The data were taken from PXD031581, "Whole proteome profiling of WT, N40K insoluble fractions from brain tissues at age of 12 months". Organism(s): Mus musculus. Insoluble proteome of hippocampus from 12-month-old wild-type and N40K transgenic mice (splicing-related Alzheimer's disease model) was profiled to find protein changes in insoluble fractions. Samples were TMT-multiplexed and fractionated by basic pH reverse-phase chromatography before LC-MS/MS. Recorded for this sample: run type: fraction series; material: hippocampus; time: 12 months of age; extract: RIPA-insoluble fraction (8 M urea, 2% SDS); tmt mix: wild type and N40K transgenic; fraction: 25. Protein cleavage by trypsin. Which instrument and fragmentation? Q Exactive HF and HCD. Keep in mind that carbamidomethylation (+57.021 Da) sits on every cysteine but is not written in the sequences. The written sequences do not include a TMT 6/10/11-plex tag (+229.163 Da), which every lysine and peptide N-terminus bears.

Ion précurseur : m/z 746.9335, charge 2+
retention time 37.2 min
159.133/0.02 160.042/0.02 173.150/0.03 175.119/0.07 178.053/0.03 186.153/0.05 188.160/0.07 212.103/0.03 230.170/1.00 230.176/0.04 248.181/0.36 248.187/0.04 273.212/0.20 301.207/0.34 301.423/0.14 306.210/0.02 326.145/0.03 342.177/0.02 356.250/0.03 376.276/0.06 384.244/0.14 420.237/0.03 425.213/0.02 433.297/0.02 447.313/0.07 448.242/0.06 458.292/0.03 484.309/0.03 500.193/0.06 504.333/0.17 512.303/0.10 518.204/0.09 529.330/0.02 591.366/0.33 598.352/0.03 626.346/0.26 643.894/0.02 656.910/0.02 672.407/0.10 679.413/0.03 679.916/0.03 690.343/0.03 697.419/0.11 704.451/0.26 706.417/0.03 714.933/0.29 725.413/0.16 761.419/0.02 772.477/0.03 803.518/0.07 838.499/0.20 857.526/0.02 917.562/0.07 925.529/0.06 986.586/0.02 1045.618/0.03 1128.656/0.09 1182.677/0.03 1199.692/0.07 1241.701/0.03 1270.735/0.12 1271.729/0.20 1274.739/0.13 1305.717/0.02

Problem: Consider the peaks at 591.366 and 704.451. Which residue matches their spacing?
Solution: Delta = 113.085; match: leucine or isoleucine (L/I) (residue mass 113.084).

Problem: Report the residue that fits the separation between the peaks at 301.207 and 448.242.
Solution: Observed 147.035, residue mass 147.035, matched to methionine (M) with oxidation.

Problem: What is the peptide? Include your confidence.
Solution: AM(ox)QNVLSGKA, 99%

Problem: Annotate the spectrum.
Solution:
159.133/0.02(none) 160.042/0.02(none) 173.150/0.03(none) 175.119/0.07(none) 178.053/0.03(none) 186.153/0.05(none) 188.160/0.07(none) 212.103/0.03(none) 230.170/1.00(intact tag) 230.176/0.04(none) 248.181/0.36(none) 248.187/0.04(none) 273.212/0.20(a1) 301.207/0.34(b1) 301.423/0.14(none) 306.210/0.02(none) 326.145/0.03(none) 342.177/0.02(internal-QNV) 356.250/0.03(none) 376.276/0.06(none) 384.244/0.14(b2-CH4SO) 420.237/0.03(none) 425.213/0.02(none) 433.297/0.02(none) 447.313/0.07(y2) 448.242/0.06(b2) 458.292/0.03(none) 484.309/0.03(none) 500.193/0.06(none) 504.333/0.17(y3) 512.303/0.10(b3-CH4SO) 518.204/0.09(none) 529.330/0.02(none) 591.366/0.33(y4) 598.352/0.03(none) 626.346/0.26(b4-CH4SO) 643.894/0.02(none) 656.910/0.02(none) 672.407/0.10(none) 679.413/0.03(none) 679.916/0.03(none) 690.343/0.03(b4) 697.419/0.11(none) 704.451/0.26(y5) 706.417/0.03(none) 714.933/0.29(prec-CH4SO++) 725.413/0.16(b5-CH4SO) 761.419/0.02(none) 772.477/0.03(none) 803.518/0.07(y6) 838.499/0.20(b6-CH4SO) 857.526/0.02(none) 917.562/0.07(y7) 925.529/0.06(b7-CH4SO) 986.586/0.02(none) 1045.618/0.03(y8) 1128.656/0.09(y9-CH4SO) 1182.677/0.03(none) 1199.692/0.07(none) 1241.701/0.03(none) 1270.735/0.12(none) 1271.729/0.20(none) 1274.739/0.13(none) 1305.717/0.02(none)